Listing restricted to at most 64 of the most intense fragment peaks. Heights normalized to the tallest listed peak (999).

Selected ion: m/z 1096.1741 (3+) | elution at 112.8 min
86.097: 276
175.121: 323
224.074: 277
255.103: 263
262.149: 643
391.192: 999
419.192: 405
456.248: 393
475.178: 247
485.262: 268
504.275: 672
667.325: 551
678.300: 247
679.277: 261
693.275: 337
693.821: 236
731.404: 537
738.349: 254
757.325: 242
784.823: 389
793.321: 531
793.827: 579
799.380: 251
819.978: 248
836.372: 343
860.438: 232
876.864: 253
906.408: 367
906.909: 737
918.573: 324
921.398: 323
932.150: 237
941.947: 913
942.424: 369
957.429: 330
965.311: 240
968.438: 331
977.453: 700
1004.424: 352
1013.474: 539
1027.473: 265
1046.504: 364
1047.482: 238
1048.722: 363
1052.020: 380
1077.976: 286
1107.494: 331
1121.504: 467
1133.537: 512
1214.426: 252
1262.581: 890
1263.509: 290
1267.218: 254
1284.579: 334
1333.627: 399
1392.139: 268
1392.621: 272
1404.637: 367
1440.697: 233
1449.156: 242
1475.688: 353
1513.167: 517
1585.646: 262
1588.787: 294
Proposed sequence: AEEIRQDGQEQADDIIAAAESDAENILESR (99%)
Precursor mass error: -6.9 ppm
Intensity explained: 61%
Backbone bonds with an ion: 17 of 29
From protein: A-type ATP synthase subunit E (atpE, I3R1C8)
Measured neutral mass: 3285.500 Da
Order not fixed by the main ion series: A1-Q9, E10-Q11, D22-A23, N25-I26
Labelled peaks: 86.097 [L/I immonium] | 175.121 [y1] | 262.149 [y2] | 391.192 [y3] | 504.275 [y4] | 667.325 [y12 2+] | 678.300 [b12 2+] | 693.821 [y13-H2O 2+] | 731.404 [y6] | 738.349 [y14 2+] | 784.823 [b14-NH3 2+] | 793.321 [b14 2+] | 793.827 [b14 2+ M+1] | 860.438 [y7] | 906.408 [b16 2+] | 906.909 [b16 2+ M+1] | 941.947 [b17 2+] | 968.438 [b18-H2O 2+] | 977.453 [b18 2+] | 1027.473 [b9] | 1046.504 [y9] | 1121.504 [y21-H2O 2+] | 1133.537 [y10] | 1262.581 [y11] | 1284.579 [b11] | 1333.627 [y12] | 1392.139 [b26 2+] | 1404.637 [y13] | 1475.688 [y14] | 1513.167 [b28 2+] | 1585.646 [b14] | 1588.787 [y15]

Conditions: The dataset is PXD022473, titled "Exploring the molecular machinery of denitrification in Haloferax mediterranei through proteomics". The sample comes from Haloferax mediterranei ATCC 33500. Recorded for this sample: strain: R-4 (ATCC 33500); material: membrane fraction (detergent micelles); genotype: wild type; treatment: anaerobic with 50 mM nitrate (denitrifying); time: 6 days anaerobic incubation; medium: 20% salt water with 0.5% yeast extract; extract: Triton X-100 solubilised membrane proteins; method: reversed-phase peptide LC, positive ESI QTOF, Auto MS/MS. Proteins were proteolysed with trypsin. Fragmentation used: CID.